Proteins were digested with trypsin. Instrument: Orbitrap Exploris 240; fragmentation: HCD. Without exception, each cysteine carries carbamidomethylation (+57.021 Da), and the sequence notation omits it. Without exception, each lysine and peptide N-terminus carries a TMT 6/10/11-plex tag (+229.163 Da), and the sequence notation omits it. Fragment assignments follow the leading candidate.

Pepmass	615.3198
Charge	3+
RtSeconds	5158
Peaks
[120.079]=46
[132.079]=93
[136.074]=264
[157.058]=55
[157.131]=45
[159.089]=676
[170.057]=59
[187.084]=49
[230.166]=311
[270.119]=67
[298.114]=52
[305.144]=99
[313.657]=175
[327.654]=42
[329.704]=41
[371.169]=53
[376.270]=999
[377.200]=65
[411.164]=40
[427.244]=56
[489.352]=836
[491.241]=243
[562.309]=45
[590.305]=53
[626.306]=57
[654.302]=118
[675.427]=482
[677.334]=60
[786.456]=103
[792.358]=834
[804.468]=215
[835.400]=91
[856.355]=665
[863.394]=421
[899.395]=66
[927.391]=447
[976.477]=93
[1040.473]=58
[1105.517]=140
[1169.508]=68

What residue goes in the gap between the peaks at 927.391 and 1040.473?
The residue matching the gap of 113.082 is leucine or isoleucine (L/I), residue mass 113.084.

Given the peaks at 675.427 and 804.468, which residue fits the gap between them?
Between the peaks lies a gap of 129.041, matching glutamate (E), for which the residue mass is 129.043.

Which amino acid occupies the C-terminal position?
Lysine, i.e. K.

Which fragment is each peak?
376.270: y1; 489.352: y2; 675.427: y3; 804.468: y4; 377.200: b1; 491.241: b2; 654.302: b3; 856.355: b5; 927.391: b6; 1040.473: b7; 1169.508: b8; 329.704: y3-NH3^2; 786.456: y4-H2O; 427.244: b2-CH4SO; 590.305: b3-CH4SO; 677.334: b4-CH4SO; 792.358: b5-CH4SO; 863.394: b6-CH4SO; 976.477: b7-CH4SO; 1105.517: b8-CH4SO; 626.306: a3; 899.395: a6; 136.074: immonium Y; 159.089: immonium W; 230.166: whole tag

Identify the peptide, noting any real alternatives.
M(+15.99)NYSDAIEWLK [0.99]

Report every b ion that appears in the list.
b1, b2, b3, b5, b6, b7 and b8.

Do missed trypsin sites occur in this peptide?
No.